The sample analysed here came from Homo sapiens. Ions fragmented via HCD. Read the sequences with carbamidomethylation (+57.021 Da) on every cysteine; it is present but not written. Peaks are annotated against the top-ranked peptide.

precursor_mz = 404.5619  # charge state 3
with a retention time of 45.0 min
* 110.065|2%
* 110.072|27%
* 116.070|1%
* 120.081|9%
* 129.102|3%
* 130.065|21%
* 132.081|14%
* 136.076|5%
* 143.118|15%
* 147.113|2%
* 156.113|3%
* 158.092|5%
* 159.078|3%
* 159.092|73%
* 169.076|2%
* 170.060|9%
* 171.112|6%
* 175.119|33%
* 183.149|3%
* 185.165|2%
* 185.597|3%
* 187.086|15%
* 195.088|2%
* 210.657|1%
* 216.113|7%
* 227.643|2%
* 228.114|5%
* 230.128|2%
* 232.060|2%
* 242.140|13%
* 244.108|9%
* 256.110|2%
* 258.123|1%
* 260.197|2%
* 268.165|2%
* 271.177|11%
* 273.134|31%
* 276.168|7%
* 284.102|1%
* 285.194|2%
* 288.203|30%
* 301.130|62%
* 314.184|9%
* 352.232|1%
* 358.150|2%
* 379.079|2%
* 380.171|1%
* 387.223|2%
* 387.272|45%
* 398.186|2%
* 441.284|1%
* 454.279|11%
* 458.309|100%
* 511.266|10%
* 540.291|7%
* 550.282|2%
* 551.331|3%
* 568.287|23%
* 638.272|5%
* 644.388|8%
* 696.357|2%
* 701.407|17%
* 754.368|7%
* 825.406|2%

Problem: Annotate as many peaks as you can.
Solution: 110.072 immonium H | 136.076 immonium Y | 143.118 int. IG-CO | 158.092 y1-NH3 | 159.092 immonium W | 171.112 int. IG | 175.119 y1 | 216.113 int. GW-CO | 230.128 int. WA-CO | 244.108 int. GW | 258.123 int. WA | 268.165 int. PIG | 271.177 y2-NH3 | 273.134 a2 | 288.203 y2 | 301.130 b2 | 314.184 y5-NH3++ | 380.171 b3-H2O | 387.272 y3 | 398.186 b3 | 441.284 y4-NH3 | 458.309 y4 | 511.266 b4 | 540.291 a5 | 550.282 b5-H2O | 568.287 b5 | 644.388 y5 | 701.407 y6 | 754.368 b6 | 825.406 b7

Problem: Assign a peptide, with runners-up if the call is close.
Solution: HYPIGWAVLR
Match probability: 99%
Competing matches: none in contention

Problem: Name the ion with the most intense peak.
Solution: Peak m/z 458.309 -> y4: the last 4 residues (AVLR), charge 1+.

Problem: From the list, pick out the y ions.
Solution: y1, y2, y3, y4, y5 and y6.

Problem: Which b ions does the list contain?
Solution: b2, b3, b4, b5, b6 and b7.